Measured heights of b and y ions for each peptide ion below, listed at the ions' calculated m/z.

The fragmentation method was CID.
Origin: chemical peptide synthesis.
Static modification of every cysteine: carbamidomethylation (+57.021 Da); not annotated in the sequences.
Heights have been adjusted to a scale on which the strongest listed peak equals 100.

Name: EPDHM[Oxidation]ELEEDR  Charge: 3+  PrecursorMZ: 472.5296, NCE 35
790.358,0.2 (y6)
661.315,7.4 (y5)
643.770,3.6 (y10^2)
626.224,0.8 (b5)
621.235,1.1 (b10^2)
595.243,1.3 (y9^2)
563.721,0.6 (b9^2)
548.231,100.0 (y4)
537.730,1.9 (y8^2)
499.200,0.6 (b8^2)
479.188,0.1 (b4)
434.679,1.5 (b7^2)
419.188,44.6 (y3)
395.682,0.7 (y6^2)
378.137,0.4 (b6^2)
342.130,0.4 (b3)
331.161,10.5 (y5^2)
290.146,5.8 (y2)
274.619,7.5 (y4^2)
240.098,0.2 (b4^2)
227.103,0.4 (b2)
210.098,1.6 (y3^2)
175.119,2.5 (y1)

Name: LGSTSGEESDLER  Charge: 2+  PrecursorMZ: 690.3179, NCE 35
1266.544,4.9 (y12)
1209.523,6.3 (y11)
1205.517,6.6 (b12)
1122.491,17.9 (y10)
1076.474,3.5 (b11)
1021.443,81.0 (y9)
963.390,12.6 (b10)
934.411,100.0 (y8)
877.390,26.7 (y7)
848.363,3.5 (b9)
761.331,8.7 (b8)
748.347,49.3 (y6)
633.776,14.3 (y12^2)
632.289,6.6 (b7)
619.305,42.2 (y5)
605.265,23.9 (y11^2)
561.749,21.1 (y10^2)
532.273,16.4 (y4)
511.225,6.3 (y9^2)
503.246,1.6 (b6)
446.225,5.2 (b5)
439.199,1.0 (y7^2)
417.246,18.8 (y3)
359.193,4.1 (b4)
304.162,7.6 (y2)
258.145,5.7 (b3)

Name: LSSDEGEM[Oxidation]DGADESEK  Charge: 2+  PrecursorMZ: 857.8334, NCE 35
1568.554,7.6 (b15)
1514.543,10.6 (y14)
1439.511,2.9 (b14)
1427.511,13.8 (y13)
1352.479,11.7 (b13)
1312.484,35.3 (y12)
1223.437,21.5 (b12)
1183.442,100.0 (y11)
1126.421,22.9 (y10)
1108.410,10.1 (b11)
1037.373,0.8 (b10)
997.378,51.8 (y9)
980.351,34.9 (b9)
865.324,0.6 (b8)
850.342,23.6 (y8)
801.291,21.4 (y15^2)
757.775,60.8 (y14^2)
735.316,74.4 (y7)
718.289,12.4 (b7)
714.259,9.0 (y13^2)
678.294,11.4 (y6)
656.746,11.0 (y12^2)
607.257,47.6 (y5)
592.225,3.2 (y11^2)
589.246,5.0 (b6)
563.714,0.9 (y10^2)
532.225,14.2 (b5)
492.230,29.9 (y4)
403.182,13.1 (b4)
363.187,28.0 (y3)
288.155,1.2 (b3)
276.155,1.2 (y2)

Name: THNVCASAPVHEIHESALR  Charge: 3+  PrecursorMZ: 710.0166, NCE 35
1676.817,0.1 (y15)
1516.787,0.5 (y14)
1445.750,0.7 (y13)
1416.669,0.3 (b13)
1358.718,0.4 (y12)
1303.585,0.1 (b12)
1287.680,4.1 (y11)
1190.628,0.2 (y10)
1174.542,0.9 (b11)
1091.559,3.6 (y9)
1037.483,3.5 (b10)
977.465,2.3 (b18^2)
954.500,6.3 (y8)
945.468,100.0 (y17^2)
938.415,0.7 (b9)
888.446,31.0 (y16^2)
885.405,0.9 (b16^2)
841.889,6.3 (b15^2)
841.362,6.3 (b8)
838.912,36.1 (y15^2)
825.458,6.5 (y7)
777.368,2.5 (b14^2)
770.325,1.6 (b7)
758.897,7.5 (y14^2)
723.378,5.2 (y13^2)
712.374,1.0 (y6)
679.862,13.6 (y12^2)
652.296,10.3 (b12^2)
644.344,10.1 (y11^2)
612.256,2.1 (b5)
587.775,8.0 (b11^2)
575.315,3.9 (y5)
546.283,8.0 (y9^2)
519.245,0.9 (b10^2)
452.225,5.6 (b4)
446.272,4.3 (y4)
413.233,0.8 (y7^2)
385.666,0.6 (b7^2)
359.240,0.8 (y3)
356.690,0.6 (y6^2)
353.157,4.6 (b3)
342.150,0.2 (b6^2)
306.632,0.1 (b5^2)
288.203,0.4 (y2)
288.161,0.4 (y5^2)
239.114,8.9 (b2)
226.616,0.1 (b4^2)

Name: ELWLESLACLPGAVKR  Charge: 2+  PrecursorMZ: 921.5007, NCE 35
1712.952,0.1 (y15)
1667.883,0.8 (b15)
1599.868,0.8 (y14)
1539.788,1.5 (b14)
1440.719,0.9 (b13)
1413.788,9.7 (y13)
1369.682,0.3 (b12)
1312.661,0.2 (b11)
1300.704,25.6 (y12)
1215.608,8.7 (b10)
1171.662,46.3 (y11)
1102.524,7.6 (b9)
1084.630,23.7 (y10)
971.545,76.6 (y9)
942.493,8.6 (b8)
900.508,63.2 (y8)
871.456,5.9 (b7)
856.979,9.3 (y15^2)
834.445,0.4 (b15^2)
800.437,14.8 (y14^2)
758.372,5.0 (b6)
740.478,33.2 (y7)
707.398,13.6 (y13^2)
671.340,5.0 (b5)
650.856,5.3 (y12^2)
627.394,100.0 (y6)
586.334,3.6 (y11^2)
542.297,6.0 (b4)
530.341,3.3 (y5)
486.276,0.7 (y9^2)
473.319,1.5 (y4)
429.213,12.4 (b3)
402.282,3.4 (y3)
303.214,2.6 (y2)

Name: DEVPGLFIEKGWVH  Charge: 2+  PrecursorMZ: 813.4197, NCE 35
1510.805,0.1 (y13)
1470.763,8.5 (b13)
1381.763,0.2 (y12)
1371.694,2.0 (b12)
1282.694,18.7 (y11)
1185.641,3.2 (y10)
1185.615,3.2 (b11)
1128.620,7.8 (y9)
1128.594,7.8 (b10)
1015.536,12.6 (y8)
1000.499,2.2 (b9)
871.456,3.0 (b8)
868.468,8.2 (y7)
758.372,5.3 (b7)
755.906,14.4 (y13^2)
755.383,14.4 (y6)
735.885,2.3 (b13^2)
691.385,17.8 (y12^2)
686.351,1.7 (b12^2)
641.851,100.0 (y11^2)
626.341,5.5 (y5)
611.304,5.6 (b6)
593.324,4.1 (y10^2)
593.311,4.1 (b11^2)
564.814,1.8 (y9^2)
564.800,1.8 (b10^2)
508.272,0.8 (y8^2)
498.246,3.1 (y4)
498.219,3.1 (b5)
441.224,1.5 (y3)
441.198,1.5 (b4)
434.737,0.1 (y7^2)
344.145,1.5 (b3)
255.145,1.0 (y2)
245.077,2.5 (b2)